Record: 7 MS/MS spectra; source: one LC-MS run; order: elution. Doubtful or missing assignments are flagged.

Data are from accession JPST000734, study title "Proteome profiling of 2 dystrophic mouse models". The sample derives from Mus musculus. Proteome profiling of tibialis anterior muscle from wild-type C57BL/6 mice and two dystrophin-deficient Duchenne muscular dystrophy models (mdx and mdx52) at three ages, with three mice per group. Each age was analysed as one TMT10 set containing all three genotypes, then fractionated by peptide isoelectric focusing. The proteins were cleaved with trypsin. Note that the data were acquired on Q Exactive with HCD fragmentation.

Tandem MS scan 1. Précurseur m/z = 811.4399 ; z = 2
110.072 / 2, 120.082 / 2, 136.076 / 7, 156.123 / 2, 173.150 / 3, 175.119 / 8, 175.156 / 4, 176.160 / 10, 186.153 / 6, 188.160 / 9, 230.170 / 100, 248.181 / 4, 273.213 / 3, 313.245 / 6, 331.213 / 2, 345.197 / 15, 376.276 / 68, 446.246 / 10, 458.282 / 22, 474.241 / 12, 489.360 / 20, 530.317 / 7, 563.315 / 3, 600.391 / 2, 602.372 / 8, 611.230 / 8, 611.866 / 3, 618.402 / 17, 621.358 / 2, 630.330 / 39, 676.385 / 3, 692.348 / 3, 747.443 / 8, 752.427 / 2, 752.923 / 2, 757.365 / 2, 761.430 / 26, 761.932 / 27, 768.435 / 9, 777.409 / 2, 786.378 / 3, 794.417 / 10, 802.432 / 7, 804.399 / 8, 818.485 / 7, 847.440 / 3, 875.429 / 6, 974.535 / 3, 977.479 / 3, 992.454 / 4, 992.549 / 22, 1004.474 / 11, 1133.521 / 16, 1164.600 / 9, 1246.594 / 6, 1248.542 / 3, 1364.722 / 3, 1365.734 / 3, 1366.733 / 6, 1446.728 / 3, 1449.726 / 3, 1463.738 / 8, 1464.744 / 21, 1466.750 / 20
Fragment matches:
376.276: y1+
489.360: y2+
618.402: y3+
747.443: y4+
818.485: y5+
992.549: y7+
1164.600: y9+
458.282: b1+
630.330: b3+
804.399: b5+
875.429: b6+
1004.474: b7+
1133.521: b8+
1246.594: b9+
600.391: y3-H2O+
974.535: y7-H2O+
786.378: b5-H2O+
847.440: a6+
802.432: parent-H2O++
230.170: tag ion
Ranked matches: {"[TMT6plex]-K[Succinyl]GDSSAEELK[TMT6plex]": "very likely, 90%"}
Elemental formula: C63[13C]8H118N14[15N]2O26 | Mass error: +2.5 ppm | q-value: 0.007 | Observed mass: 1620.865 Da | Residues the ladder does not order: G2-D3

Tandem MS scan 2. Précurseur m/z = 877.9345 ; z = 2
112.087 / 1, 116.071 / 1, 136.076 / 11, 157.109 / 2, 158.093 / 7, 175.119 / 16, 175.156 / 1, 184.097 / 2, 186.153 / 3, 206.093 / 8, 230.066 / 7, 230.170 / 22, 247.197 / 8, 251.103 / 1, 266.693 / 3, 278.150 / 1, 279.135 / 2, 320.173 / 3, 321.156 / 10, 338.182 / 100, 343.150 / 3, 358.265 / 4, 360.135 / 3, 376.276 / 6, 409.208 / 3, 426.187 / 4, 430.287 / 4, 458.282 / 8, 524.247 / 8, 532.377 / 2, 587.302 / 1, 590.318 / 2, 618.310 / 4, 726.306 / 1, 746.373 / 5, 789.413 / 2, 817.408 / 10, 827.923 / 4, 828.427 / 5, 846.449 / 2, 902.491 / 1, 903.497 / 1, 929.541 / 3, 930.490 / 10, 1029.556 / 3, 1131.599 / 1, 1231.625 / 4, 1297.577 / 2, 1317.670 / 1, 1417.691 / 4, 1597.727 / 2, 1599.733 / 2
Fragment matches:
175.119: y1+
338.182: y2+
524.247: y4+
726.306: y6+
1297.577: y11+
458.282: b1+
618.310: b2+
746.373: b3+
817.408: b4+
930.490: b5+
1029.556: b6+
1231.625: b8+
1417.691: b10+
157.109: y1-H2O+
158.093: y1-NH3+
320.173: y2-H2O+
321.156: y2-NH3+
430.287: a1+
590.318: a2+
789.413: a4+
360.135: int C[Carbamidomethyl]QA
112.087: imm(R-NH3)
136.076: imm(Y)
230.170: tag ion
Ranked matches: {"[TMT6plex]-K[Succinyl]C[Carbamidomethyl]QALVSDADYR": "very likely, 90%"}
Elemental formula: C71[13C]4H120N19[15N]O26S | Mass error: +2.1 ppm | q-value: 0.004 | Observed mass: 1753.854 Da | Residues the ladder does not order: S7-D8, A9-D10

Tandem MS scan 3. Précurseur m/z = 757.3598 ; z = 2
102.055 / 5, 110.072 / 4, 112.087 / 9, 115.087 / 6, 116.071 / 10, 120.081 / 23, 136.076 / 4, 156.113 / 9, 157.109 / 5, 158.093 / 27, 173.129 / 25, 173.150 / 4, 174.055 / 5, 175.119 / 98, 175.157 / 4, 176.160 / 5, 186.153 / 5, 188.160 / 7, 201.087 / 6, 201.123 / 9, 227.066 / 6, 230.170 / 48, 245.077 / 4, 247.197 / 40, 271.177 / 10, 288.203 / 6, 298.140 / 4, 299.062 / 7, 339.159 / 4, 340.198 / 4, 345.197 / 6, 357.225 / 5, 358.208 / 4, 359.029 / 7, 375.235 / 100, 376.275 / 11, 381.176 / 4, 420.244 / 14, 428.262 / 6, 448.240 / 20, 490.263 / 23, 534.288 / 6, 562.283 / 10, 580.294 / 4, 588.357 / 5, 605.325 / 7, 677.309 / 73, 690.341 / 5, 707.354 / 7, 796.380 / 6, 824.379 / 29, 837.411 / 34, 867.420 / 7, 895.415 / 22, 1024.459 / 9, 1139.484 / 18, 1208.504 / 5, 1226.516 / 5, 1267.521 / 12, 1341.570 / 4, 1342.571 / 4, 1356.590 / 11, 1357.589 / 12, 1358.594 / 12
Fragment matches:
175.119: y1+
288.203: y2+
375.235: y3+
490.263: y4+
690.341: y6+
837.411: y7+
448.240: b1+
562.283: b2+
677.309: b3+
824.379: b4+
895.415: b5+
1024.459: b6+
1139.484: b7+
1226.516: b8+
157.109: y1-H2O+
158.093: y1-NH3+
271.177: y2-NH3+
357.225: y3-H2O+
358.208: y3-NH3+
1208.504: b8-H2O+
420.244: a1+
534.288: a2+
796.380: a4+
867.420: a5+
173.129: int SL-CO
201.087: int AE
201.123: int SL
227.066: int ED-H2O
245.077: int ED
102.055: imm(E)
112.087: imm(R-NH3)
120.081: imm(F)
230.170: tag ion
Ranked matches: {"[TMT6plex]-W[Dioxidation]NDFAEDSLR": "very likely, 90%"}
Elemental formula: C63[13C]4H97N16[15N]O23 | Mass error: +0.2 ppm | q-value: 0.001 | Observed mass: 1512.705 Da | Residues the ladder does not order: none

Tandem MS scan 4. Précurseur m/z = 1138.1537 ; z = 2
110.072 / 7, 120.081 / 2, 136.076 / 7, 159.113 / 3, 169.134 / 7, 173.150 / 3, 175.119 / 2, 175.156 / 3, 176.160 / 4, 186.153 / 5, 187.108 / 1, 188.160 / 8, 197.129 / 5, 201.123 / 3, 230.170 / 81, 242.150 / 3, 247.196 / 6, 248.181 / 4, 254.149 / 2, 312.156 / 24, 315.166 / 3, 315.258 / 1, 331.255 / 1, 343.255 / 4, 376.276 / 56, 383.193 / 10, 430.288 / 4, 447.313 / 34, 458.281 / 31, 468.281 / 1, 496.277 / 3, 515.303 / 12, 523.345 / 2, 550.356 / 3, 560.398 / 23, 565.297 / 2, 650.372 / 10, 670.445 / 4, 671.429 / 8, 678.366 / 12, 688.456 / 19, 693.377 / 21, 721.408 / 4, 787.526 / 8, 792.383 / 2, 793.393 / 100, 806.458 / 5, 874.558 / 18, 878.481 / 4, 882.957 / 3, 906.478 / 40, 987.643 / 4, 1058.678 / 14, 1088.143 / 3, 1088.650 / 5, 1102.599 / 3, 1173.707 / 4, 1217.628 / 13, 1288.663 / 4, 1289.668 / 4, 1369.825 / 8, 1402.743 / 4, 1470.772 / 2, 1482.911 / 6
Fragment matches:
376.276: y1+
447.313: y2+
560.398: y3+
688.456: y4+
787.526: y5+
874.558: y6+
987.643: y7+
1058.678: y8+
1173.707: y9+
1369.825: y11+
1482.911: y12+
458.281: b1+
515.303: b2+
678.366: b3+
793.393: b4+
906.478: b5+
1102.599: b7+
1217.628: b8+
1288.663: b9+
670.445: y4-H2O+
671.429: y4-NH3+
1470.772: b11-H2O+
430.288: a1+
650.372: a3+
878.481: a5+
159.113: int SV-CO
169.134: int PV-CO
187.108: int SV
197.129: int PV
201.123: int IS
242.150: int QL
312.156: int PVD
315.166: int SVQ
383.193: int PVDA
496.277: int PVDAI
136.076: imm(Y)
230.170: tag ion
1289.668: b9+ M+1
Ranked matches: {"[TMT6plex]-K[Succinyl]GYDLPVDAISVQLAK[TMT6plex]": "very likely, 90%"}
Elemental formula: C98[13C]8H173N21[15N]2O31 | Mass error: +2.3 ppm | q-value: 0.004 | Observed mass: 2274.293 Da | Residues the ladder does not order: P6-V7

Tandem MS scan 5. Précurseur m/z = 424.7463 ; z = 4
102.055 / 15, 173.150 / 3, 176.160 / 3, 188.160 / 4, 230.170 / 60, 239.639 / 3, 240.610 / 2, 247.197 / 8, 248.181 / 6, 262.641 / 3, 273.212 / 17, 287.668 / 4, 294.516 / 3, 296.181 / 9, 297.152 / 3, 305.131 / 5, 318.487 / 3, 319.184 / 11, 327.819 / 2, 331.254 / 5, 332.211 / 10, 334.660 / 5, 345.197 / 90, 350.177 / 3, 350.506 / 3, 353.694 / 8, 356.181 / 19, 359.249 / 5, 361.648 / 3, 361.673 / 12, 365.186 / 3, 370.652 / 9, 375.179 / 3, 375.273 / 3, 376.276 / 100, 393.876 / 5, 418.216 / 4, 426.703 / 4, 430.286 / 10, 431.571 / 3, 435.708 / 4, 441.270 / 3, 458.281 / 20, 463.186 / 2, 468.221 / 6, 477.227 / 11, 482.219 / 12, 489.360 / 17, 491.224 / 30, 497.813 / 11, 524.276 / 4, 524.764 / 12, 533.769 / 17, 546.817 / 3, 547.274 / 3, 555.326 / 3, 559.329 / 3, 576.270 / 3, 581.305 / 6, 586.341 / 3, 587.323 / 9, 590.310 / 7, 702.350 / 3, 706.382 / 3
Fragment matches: -
Ranked matches: unassigned
Observed mass: 1694.956 Da

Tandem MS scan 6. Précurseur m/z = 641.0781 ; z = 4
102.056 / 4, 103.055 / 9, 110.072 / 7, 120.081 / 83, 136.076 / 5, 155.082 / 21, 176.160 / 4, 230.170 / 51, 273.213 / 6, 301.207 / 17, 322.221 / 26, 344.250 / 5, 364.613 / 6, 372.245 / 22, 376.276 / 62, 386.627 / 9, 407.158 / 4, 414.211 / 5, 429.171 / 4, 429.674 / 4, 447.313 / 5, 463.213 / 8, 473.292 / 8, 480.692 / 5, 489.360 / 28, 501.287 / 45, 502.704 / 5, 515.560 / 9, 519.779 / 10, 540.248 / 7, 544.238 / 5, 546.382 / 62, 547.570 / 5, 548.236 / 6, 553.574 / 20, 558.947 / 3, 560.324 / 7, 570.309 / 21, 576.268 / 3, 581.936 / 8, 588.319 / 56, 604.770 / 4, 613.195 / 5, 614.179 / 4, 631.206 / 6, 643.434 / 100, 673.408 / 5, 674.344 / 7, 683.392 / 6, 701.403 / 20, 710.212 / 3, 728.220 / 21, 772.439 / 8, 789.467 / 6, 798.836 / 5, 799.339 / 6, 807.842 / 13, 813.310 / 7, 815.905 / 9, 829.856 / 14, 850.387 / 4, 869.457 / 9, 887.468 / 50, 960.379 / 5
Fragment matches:
376.276: y1+
489.360: y2+
546.382: y3+
643.434: y4+
322.221: y4++
674.344: y9++
301.207: b1+
372.245: b2+
501.287: b3+
588.319: b4+
701.403: b5+
772.439: b6+
887.468: b7+
570.309: b4-H2O+
683.392: b5-H2O+
869.457: b7-H2O+
273.213: a1+
344.250: a2+
473.292: a3+
560.324: a4+
673.408: a5+
155.082: int PG
102.056: imm(E)
120.081: imm(F)
136.076: imm(Y)
230.170: tag ion
Ranked matches: {"[TMT6plex]-AAESLADPTEYENLFPGLK[TMT6plex] with a calcium ion in place of two protons (+37.947 Da) (unlocalised)": "very likely, 90%"}
Observed mass: 2560.283 Da

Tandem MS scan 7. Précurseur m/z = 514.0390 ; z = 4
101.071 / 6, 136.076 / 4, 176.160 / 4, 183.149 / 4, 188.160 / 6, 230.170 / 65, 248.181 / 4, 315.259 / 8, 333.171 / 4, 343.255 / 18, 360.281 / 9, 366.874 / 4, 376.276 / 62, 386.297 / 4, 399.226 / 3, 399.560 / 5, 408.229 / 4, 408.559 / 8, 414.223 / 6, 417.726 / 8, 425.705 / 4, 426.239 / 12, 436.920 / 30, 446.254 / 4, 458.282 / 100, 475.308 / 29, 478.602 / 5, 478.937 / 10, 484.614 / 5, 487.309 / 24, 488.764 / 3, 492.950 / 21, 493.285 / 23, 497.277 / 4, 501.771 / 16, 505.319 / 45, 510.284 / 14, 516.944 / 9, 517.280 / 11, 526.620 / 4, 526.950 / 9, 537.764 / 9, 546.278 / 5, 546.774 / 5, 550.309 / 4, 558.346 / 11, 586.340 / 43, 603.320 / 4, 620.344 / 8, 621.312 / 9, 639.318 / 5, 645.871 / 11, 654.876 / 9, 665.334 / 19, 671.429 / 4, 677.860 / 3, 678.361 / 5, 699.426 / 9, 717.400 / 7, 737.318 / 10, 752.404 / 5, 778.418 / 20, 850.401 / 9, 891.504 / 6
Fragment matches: -
Ranked matches: unassigned
Observed mass: 2052.127 Da